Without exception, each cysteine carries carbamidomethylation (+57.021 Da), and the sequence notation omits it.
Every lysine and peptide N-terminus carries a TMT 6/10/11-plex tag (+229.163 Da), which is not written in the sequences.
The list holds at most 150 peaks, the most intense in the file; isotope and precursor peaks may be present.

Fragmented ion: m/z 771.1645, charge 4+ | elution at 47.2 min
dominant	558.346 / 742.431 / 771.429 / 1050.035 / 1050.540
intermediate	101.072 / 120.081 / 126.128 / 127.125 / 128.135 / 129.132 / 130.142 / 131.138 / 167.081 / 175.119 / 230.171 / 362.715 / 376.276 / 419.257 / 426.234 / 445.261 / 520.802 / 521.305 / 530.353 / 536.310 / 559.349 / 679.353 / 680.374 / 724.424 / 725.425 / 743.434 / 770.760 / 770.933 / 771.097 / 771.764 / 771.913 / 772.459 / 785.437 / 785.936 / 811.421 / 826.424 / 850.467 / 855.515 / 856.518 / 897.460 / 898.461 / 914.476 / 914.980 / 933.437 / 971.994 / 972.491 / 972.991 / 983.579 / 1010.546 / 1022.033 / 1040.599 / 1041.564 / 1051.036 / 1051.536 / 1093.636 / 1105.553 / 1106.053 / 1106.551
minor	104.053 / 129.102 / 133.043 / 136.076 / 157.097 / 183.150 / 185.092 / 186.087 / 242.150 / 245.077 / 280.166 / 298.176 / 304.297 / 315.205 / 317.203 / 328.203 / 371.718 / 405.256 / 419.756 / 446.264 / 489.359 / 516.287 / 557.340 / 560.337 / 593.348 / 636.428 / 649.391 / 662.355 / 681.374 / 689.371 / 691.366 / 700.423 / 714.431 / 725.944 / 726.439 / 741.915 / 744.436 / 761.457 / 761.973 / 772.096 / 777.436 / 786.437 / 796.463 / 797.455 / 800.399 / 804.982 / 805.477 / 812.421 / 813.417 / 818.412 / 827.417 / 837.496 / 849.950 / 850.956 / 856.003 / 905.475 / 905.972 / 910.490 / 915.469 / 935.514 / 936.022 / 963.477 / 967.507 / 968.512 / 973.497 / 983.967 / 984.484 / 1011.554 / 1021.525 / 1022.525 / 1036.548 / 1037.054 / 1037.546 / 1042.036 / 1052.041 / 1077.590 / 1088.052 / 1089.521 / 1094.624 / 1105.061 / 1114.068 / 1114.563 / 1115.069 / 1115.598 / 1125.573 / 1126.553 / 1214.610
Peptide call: SQLPSLQGVDEESKDLAFYNNIR - 99%
Modified residues: only the fixed ones | Calculated mass: 3080.6184 Da | Explained intensity: 64% | Backbone bonds with an ion: 19 of 22 | Source protein: Prolactin (Prl, P01237) | Species: Rattus norvegicus | Observed mass: 3080.629 Da | Order taken from the database: P4-S5, N20-I22
Peaks accounted for: {"101.072": "imm. Q", "120.081": "imm. F", "126.128": "tag reporter", "127.125": "tag reporter", "128.135": "tag reporter", "129.102": "int(GV-28)", "129.132": "tag reporter", "130.142": "tag reporter", "131.138": "tag reporter", "136.076": "imm. Y", "157.097": "int(GV)", "167.081": "int(PS-18)", "175.119": "y1", "185.092": "int(PS)", "186.087": "int(QG)", "230.171": "tag ion", "242.150": "int(QL)", "245.077": "int(DE)", "280.166": "int(LPS-18)", "298.176": "int(LPS)", "317.203": "b1", "426.234": "int(QLPS)", "445.261": "b2", "446.264": "b2 isotope", "516.287": "y4", "530.353": "a3", "558.346": "b3", "559.349": "b3 isotope", "679.353": "y5", "689.371": "int(ESKD)", "714.431": "a5", "724.424": "b5-18", "725.425": "b5-18 isotope", "741.915": "y10^2+", "742.431": "b5", "743.434": "b5 isotope", "744.436": "b5 2nd isotope", "785.437": "y11^2+", "785.936": "y11^2+ isotope", "786.437": "y11^2+ 2nd isotope", "826.424": "y6", "837.496": "b6-18", "849.950": "y12^2+", "855.515": "b6", "856.518": "b6 isotope", "897.460": "y7", "898.461": "y7 isotope", "905.475": "y13-18^2+", "905.972": "y13-18^2+ isotope", "914.476": "y13^2+", "914.980": "y13^2+ isotope", "963.477": "y14-17^2+", "971.994": "y14^2+", "972.491": "y14^2+ isotope", "972.991": "y14^2+ 2nd isotope", "973.497": "y14^2+ 3rd isotope", "983.579": "b7", "1010.546": "y8", "1011.554": "y8 isotope", "1021.525": "y15^2+", "1022.033": "y15^2+ isotope", "1036.548": "b15^2+", "1037.054": "b15^2+ isotope", "1040.599": "b8", "1050.035": "y16^2+", "1050.540": "y16^2+ isotope", "1051.036": "y16^2+ 2nd isotope", "1051.536": "y16^2+ 3rd isotope", "1105.061": "y17-18^2+", "1105.553": "y17-17^2+", "1106.053": "y17-17^2+ isotope", "1106.551": "y17-17^2+ 2nd isotope", "1114.068": "y17^2+", "1114.563": "y17^2+ isotope", "1115.069": "y17^2+ 2nd isotope", "1125.573": "y9"}

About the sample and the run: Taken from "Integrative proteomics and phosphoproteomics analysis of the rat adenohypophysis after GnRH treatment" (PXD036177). Material from Rattus norvegicus was analysed. Experimental condition: material: adenohypophysis; multiplexed conditions: negative control and GnRH (gonadorelin) treated. Digestion enzyme: trypsin. Instrument and fragmentation method: Q Exactive HF, HCD.